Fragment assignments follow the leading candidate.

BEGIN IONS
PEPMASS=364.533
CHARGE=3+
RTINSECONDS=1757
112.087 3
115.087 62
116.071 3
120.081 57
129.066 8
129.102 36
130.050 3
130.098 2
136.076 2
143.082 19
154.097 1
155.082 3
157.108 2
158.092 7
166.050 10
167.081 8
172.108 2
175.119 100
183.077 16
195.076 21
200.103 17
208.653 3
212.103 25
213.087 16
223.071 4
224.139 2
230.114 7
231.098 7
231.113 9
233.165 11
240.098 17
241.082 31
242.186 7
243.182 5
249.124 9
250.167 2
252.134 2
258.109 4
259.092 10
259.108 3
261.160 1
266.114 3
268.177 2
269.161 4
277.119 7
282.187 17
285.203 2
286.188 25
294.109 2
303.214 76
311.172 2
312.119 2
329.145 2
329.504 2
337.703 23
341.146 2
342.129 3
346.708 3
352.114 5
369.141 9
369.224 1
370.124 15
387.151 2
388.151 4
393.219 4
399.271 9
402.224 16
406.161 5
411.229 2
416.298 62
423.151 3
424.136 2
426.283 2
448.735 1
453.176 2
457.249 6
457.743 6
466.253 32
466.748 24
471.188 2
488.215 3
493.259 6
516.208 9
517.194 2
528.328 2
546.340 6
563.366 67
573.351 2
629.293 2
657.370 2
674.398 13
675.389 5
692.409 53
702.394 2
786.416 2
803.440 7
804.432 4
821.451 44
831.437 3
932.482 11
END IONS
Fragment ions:
* 175.119 = y_1 +R
* 303.214 = y_2 +K
* 416.298 = y_3 +I
* 208.653 = y_3++
* 563.366 = y_4 +F
* 282.187 = y_4++
* 692.409 = y_5 +E
* 346.708 = y_5++
* 821.451 = y_6 +E
* 411.229 = y_6++
* 143.082 = b_2 +AA
* 157.108 = y_1-H2O
* 158.092 = y_1-NH3
* 285.203 = y_2-H2O
* 286.188 = y_2-NH3
* 399.271 = y_3-NH3
* 546.340 = y_4-NH3
* 674.398 = y_5-H2O
* 675.389 = y_5-NH3
* 337.703 = y_5-H2O++
* 803.440 = y_6-H2O
* 804.432 = y_6-NH3
* 402.224 = y_6-H2O++
* 932.482 = y_7-NH3
* 466.253 = y_7-H2O++
* 466.748 = y_7-NH3++
* 115.087 = a_2
* 172.108 = internal AQ-CO
* 200.103 = internal AQ
* 230.114 = internal QE-CO
* 231.098 = internal EE-CO
* 233.165 = internal FI-CO
* 240.098 = internal QE-H2O
* 241.082 = internal EE-H2O
* 242.186 = internal IK
* 249.124 = internal EF-CO
* 258.109 = internal QE
* 259.092 = internal EE
* 259.108 = internal EF-H2O
* 261.160 = internal FI
* 277.119 = internal EF
* 329.145 = internal AQE
* 369.141 = internal QEE-H2O
* 387.151 = internal QEE
* 388.151 = internal EEF-H2O
* 406.161 = internal EEF
* 112.087 = imm(R-NH3)
* 120.081 = imm(F)
Peptide candidates: {"AAQEEFIKR": "99%"}
Modified residues: none | Observed mass: 1090.577 Da

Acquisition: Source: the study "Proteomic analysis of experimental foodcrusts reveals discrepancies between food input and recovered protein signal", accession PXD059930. The digesting enzyme was trypsin. Instrument and fragmentation method: Orbitrap Fusion, HCD.